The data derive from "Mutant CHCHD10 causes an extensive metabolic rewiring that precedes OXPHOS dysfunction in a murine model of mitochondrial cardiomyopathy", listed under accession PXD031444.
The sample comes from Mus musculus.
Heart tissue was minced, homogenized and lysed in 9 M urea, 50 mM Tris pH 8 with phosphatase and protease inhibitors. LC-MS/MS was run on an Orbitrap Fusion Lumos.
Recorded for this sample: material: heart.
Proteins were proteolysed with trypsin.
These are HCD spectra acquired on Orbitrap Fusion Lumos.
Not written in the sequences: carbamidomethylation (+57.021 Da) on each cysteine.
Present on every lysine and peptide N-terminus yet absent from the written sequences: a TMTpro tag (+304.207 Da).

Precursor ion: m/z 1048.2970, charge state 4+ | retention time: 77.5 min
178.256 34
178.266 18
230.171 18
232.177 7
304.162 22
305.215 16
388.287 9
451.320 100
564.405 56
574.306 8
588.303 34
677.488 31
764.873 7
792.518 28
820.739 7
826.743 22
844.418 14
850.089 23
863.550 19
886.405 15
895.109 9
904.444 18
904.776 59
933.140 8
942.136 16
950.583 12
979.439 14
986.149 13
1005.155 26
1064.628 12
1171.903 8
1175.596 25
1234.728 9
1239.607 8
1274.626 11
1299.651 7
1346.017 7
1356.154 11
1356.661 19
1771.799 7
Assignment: no reliable match
Neutral mass: 4189.159 Da